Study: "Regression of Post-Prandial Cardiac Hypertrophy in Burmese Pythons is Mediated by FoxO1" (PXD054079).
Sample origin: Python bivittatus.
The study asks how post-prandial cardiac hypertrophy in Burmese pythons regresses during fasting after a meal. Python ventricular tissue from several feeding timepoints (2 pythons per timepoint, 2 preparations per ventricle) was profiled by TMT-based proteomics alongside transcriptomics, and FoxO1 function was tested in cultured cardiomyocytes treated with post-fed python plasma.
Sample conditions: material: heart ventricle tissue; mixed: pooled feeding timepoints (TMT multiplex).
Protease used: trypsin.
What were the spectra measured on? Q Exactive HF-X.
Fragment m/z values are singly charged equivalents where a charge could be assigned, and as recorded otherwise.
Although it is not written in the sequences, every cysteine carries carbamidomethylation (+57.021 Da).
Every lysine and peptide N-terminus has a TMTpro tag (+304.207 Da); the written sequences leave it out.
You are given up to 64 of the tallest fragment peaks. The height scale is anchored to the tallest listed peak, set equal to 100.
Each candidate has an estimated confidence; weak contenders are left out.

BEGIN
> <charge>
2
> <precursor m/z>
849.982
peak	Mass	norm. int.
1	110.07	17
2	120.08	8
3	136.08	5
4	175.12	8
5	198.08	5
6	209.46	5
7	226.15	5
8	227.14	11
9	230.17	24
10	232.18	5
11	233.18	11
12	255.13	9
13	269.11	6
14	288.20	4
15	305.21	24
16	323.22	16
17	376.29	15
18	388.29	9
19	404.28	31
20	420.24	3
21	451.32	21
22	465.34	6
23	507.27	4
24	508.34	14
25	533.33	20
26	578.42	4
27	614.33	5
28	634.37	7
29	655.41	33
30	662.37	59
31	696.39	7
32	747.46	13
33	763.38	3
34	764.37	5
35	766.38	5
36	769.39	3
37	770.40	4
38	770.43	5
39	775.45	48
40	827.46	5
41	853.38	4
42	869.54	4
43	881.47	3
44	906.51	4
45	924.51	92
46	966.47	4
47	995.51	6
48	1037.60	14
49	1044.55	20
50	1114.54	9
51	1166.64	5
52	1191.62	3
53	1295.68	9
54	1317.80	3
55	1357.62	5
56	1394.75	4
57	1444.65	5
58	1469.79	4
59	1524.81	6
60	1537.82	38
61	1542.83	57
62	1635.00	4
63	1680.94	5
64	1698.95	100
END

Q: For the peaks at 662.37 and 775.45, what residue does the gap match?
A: The spacing of 113.08 matches leucine or isoleucine (L/I), whose residue mass is 113.08.

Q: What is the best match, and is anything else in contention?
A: VEELPGDFGK
Chance of being right: 99%

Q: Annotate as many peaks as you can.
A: 120.08 Imm-F | 305.21 tag ion | 376.29 a1 | 404.28 b1 | 451.32 y1 | 508.34 y2 | 533.33 b2 | 634.37 a3 | 655.41 y3 | 662.37 b3 | 747.46 a4 | 770.43 y4 | 775.45 b4 | 827.46 y5 | 906.51 y6-18 | 924.51 y6 | 1037.60 y7 | 1044.55 b7 | 1166.64 y8 | 1191.62 b8 | 1295.68 y9 | 1698.95 precursor

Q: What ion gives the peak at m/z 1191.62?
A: m/z 1191.62: b8, the first 8 residues (VEELPGDF), charge 1+.

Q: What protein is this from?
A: F-box only protein 2 (LOC103059870, A0A9F2N8U4), residues 213 to 222.

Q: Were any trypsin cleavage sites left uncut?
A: None present.

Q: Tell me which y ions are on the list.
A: y1, y2, y3, y4, y5, y6, y7, y8 and y9.